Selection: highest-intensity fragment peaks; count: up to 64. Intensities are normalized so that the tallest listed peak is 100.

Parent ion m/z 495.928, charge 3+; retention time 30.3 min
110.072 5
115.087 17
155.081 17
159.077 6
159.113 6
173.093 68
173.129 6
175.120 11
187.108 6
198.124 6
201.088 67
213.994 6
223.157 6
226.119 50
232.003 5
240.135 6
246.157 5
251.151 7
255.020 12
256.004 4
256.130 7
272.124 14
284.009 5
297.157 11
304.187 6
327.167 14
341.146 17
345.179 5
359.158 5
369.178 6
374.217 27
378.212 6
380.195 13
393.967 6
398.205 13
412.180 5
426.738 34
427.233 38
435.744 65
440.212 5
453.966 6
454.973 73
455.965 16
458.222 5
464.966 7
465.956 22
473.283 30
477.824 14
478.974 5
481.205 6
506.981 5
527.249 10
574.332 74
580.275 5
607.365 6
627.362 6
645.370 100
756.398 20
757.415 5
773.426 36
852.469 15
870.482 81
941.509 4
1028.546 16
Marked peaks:
y1: 175.120
y2: 246.157
y3: 374.217
y4: 473.283
y5: 574.332
y6: 645.370
y7: 773.426
y8: 870.482
y8^2: 435.744
y9: 941.509
y10: 1028.546
b2: 201.088
b3: 272.124
b4: 359.158
b5: 458.222
y6-H2O: 627.362
y7-NH3: 756.398
y7-H2O^2: 378.212
y8-H2O: 852.469
y8-H2O^2: 426.738
y8-NH3^2: 427.233
b4-H2O: 341.146
b5-H2O: 440.212
b6-H2O: 527.249
a2: 173.093
AS internal: 159.077
SV-CO internal: 159.113
SV internal: 187.108
PQ-CO internal: 198.124
PQ internal: 226.119
SAP internal: 256.130
APQ internal: 297.157
ASVS internal: 345.179
PQAT internal: 398.205
Proposed peptide: AEASVSAPQATVQAR
Est. probability: 99%
Other possibilities: none
Mods: none
Molecular formula: C61H104N20O23
Calculated mass: 1484.7583 Da
Bond coverage: 13 of 14

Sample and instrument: Biological source: Homo sapiens. Proteolytic enzyme: trypsin. Precursor fragmentation: HCD.